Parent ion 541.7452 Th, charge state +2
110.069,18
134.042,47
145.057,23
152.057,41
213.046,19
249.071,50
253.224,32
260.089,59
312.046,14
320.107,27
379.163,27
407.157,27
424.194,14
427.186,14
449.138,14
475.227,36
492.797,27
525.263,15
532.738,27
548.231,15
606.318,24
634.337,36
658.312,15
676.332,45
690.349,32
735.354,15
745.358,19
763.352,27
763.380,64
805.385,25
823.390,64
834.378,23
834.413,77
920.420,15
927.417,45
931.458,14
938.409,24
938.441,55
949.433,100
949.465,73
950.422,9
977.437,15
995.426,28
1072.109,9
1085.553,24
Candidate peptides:
#1 SGDFKVEADD (confidence 0.99)
Share of listed intensity explained: 47%; Backbone bonds with an ion: 8 of 9; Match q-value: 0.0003; Taxon: Escherichia coli
Fragment ions:
134.042,y1
249.071,y2
320.107,y3
548.231,y5
823.390,y7
938.409,y8
995.426,y9
260.089,b3
407.157,b4
763.352,b7
834.413,b8
949.433,b9
658.312,y6-18
805.385,y7-18
977.437,y9-18
745.358,b7-18
379.163,a4
532.738,prec-18^2

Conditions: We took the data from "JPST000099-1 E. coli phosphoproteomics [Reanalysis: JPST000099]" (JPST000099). The sample is from Escherichia coli. Experimental condition: extract: phosphopeptide enrichment. Protease used: trypsin. Instrument for these spectra: TripleTOF 5600.